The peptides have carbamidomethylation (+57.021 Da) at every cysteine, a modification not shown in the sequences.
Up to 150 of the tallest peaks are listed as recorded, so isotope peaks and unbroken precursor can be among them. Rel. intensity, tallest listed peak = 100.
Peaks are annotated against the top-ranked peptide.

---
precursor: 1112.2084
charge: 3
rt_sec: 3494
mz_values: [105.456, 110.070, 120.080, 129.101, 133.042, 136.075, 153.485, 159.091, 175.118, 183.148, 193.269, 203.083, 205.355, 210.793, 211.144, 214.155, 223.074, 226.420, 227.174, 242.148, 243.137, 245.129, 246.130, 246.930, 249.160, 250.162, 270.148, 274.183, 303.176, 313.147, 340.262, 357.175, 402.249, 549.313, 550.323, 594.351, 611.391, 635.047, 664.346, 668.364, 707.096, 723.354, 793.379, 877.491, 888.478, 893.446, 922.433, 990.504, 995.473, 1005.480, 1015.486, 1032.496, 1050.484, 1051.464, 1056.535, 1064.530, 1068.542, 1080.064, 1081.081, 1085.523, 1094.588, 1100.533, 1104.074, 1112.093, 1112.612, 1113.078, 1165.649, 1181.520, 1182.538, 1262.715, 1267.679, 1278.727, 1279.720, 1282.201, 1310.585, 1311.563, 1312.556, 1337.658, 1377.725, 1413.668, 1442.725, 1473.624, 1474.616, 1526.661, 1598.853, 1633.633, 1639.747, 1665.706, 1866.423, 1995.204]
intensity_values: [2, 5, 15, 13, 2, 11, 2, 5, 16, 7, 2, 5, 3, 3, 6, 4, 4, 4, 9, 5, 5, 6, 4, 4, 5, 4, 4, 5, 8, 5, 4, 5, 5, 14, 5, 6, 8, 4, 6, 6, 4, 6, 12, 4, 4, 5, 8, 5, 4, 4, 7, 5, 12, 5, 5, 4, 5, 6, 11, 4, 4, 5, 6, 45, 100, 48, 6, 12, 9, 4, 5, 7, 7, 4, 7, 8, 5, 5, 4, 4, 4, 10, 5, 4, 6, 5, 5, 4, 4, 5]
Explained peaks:
- y1, 175.118
- immonium F, 120.080
- y4, 549.313
- y9, 1181.520
- y6, 793.379
- y8, 1050.484
- immonium Y, 136.075
- y11, 1473.624
- b5, 611.391
- y2, 303.176
- y7, 922.433
- b11 iso1, 1279.720
- b11, 1278.727
- y10, 1310.585
- PSQLEL internal, 668.364
- b10, 1165.649
- b5-NH3, 594.351
- y5, 664.346
- b17-H2O 2+, 1068.542
- y3, 402.249
- QPS internal, 313.147
- y11 iso1, 1474.616
- immonium C(cam), 133.042
First choice: KLQIQPSQLELFYCLYEMQEEDFVQR
Confidence: 99%
Mass error: -0.5 ppm; Matched intensity: 28%; Order taken from the database: K1-Q5, P6-E10, F12-L15

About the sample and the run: Conditions of this sample: run type: standard. Acquired with HCD fragmentation. Origin: chemical peptide synthesis.